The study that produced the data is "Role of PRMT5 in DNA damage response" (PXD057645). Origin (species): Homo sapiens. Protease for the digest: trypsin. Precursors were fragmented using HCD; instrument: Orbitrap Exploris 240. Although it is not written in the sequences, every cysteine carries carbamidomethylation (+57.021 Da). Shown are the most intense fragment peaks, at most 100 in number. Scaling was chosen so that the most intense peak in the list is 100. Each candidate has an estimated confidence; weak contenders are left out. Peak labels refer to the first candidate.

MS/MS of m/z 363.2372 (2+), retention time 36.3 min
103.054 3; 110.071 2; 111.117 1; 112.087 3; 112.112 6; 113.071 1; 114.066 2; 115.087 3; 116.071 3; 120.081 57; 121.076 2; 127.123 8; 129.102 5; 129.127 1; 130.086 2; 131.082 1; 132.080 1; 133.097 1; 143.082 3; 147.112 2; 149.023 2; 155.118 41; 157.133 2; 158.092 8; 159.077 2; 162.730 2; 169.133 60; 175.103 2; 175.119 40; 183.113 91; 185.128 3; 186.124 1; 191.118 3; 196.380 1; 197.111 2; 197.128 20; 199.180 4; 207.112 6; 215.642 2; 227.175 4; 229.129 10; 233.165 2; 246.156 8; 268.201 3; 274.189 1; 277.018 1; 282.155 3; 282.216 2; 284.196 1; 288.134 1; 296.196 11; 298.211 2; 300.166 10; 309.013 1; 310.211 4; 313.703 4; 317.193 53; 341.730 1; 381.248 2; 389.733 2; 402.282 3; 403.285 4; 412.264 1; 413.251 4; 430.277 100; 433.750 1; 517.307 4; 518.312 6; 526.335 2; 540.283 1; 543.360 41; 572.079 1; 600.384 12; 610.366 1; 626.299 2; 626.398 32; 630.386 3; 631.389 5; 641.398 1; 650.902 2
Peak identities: R-NH3 immonium = 112.09 | int AA-CO = 115.09 | int AA = 143.08 | a2+ = 155.12 | int IA-CO = 157.13 | y1-NH3+ = 158.09 | y1+ = 175.12 | b2+ = 183.11 | int IA = 185.13 | int LI-CO = 199.18 | y4++ = 215.64 | int LI = 227.18 | y2-NH3+ = 229.13 | y2+ = 246.16 | a3+ = 268.20 | int GLI = 284.20 | b3+ = 296.20 | int LIA = 298.21 | y3-NH3+ = 300.17 | y3+ = 317.19 | y4-H2O+ = 412.26 | y4-NH3+ = 413.25 | y4+ = 430.28 | y5-NH3+ = 526.34 | y5+ = 543.36 | y6+ = 600.38
Best candidate: [Delta:H(2)C(2)]-VGLIAAR, medium
Measured neutral mass: 724.460 Da